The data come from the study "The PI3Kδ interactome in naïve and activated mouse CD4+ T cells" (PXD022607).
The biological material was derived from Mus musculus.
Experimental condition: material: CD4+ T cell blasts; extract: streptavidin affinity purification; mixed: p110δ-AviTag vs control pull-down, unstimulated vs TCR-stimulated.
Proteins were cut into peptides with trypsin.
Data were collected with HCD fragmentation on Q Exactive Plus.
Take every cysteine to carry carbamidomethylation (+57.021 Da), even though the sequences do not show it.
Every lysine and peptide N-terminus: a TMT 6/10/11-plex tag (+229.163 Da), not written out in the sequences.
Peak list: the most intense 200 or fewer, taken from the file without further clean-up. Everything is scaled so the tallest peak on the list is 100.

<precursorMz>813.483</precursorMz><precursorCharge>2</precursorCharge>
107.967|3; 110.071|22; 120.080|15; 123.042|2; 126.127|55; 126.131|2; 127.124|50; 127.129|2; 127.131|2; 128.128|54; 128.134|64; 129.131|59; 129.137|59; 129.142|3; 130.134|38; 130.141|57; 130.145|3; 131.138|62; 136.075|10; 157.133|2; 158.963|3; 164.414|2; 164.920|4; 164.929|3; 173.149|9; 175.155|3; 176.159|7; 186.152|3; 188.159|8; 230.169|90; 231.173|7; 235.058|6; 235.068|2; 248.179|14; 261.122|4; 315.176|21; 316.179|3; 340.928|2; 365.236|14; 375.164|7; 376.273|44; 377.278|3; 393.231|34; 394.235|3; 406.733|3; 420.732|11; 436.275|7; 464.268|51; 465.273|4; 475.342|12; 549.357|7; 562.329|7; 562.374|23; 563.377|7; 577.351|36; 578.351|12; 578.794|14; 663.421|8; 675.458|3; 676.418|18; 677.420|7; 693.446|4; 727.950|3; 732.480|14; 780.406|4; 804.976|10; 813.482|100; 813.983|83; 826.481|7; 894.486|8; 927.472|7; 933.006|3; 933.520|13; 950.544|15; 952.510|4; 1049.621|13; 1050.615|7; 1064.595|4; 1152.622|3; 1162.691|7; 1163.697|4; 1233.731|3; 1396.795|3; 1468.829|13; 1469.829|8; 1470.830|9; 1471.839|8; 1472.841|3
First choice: YALVW[Dioxidation]GLSVK 0.90
Matched intensity: 82%
Backbone bonds with an ion: 9 of 9
Precursor neutral mass: 1624.951 Da
Identified fragments: 813.48 is precursor 2+, 230.17 is cleaved tag, 813.98 is precursor 2+ 13C, 128.13 is reporter, 131.14 is reporter, 129.13 is reporter, 129.14 is reporter, 130.14 is reporter, 126.13 is reporter, 128.13 is reporter, 464.27 is b2, 127.12 is reporter, 376.27 is y1, 130.13 is reporter, 577.35 is b3, 393.23 is b1, 562.37 is y3, 676.42 is b4, 950.54 is y6, 732.48 is y5, 365.24 is a1, 933.52 is y6-NH3, 1049.62 is y7, 578.35 is b3 13C, 475.34 is y2, 136.08 is Y immonium, 804.98 is precursor-NH3 2+, 894.49 is b5, 1050.62 is y7 13C, 436.28 is a2, 375.16 is int(VW[Dioxidation]G), 231.17 is cleaved tag 13C, 563.38 is y3 13C, 1162.69 is y8, 549.36 is a3, 677.42 is b4 13C, 1064.60 is b7, 1163.70 is y8 13C, 465.27 is b2 13C, 1233.73 is y9, 377.28 is y1 13C, 675.46 is y4, 394.24 is b1 13C, 130.15 is reporter, 129.14 is reporter, 126.13 is reporter, 127.13 is reporter, 127.13 is reporter